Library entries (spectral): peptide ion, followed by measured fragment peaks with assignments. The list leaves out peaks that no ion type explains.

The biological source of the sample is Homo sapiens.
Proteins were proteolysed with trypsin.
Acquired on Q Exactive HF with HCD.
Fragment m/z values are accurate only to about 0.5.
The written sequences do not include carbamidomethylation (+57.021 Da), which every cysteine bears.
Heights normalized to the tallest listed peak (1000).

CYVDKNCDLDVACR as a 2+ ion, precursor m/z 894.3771
133.05(70) (a1);136.27(105) (Y immonium);175.13(140) (y1);296.09(1000) (a2);318.12(88) (y2-NH3);324.08(359) (b2);335.17(86) (y2);389.27(92) (y3-NH3);406.25(89) (y3);423.16(191) (b3)
505.21(439) (y4);506.16(59) (y4 13C);603.29(61) (y5-NH3);620.35(142) (y5);625.77(50) (y10²⁺);649.30(74) (b5-NH3);666.27(52) (b5);733.33(350) (y6);830.47(232) (y7-H2O);848.42(131) (y7)
1008.47(293) (y8);1105.41(109) (y9-NH3);1122.60(499) (y9);1250.70(306) (y10);1348.67(77) (y11-NH3);1365.61(348) (y11);1366.44(53) (y11 13C);1464.73(67) (y12)
Reliability: 0.99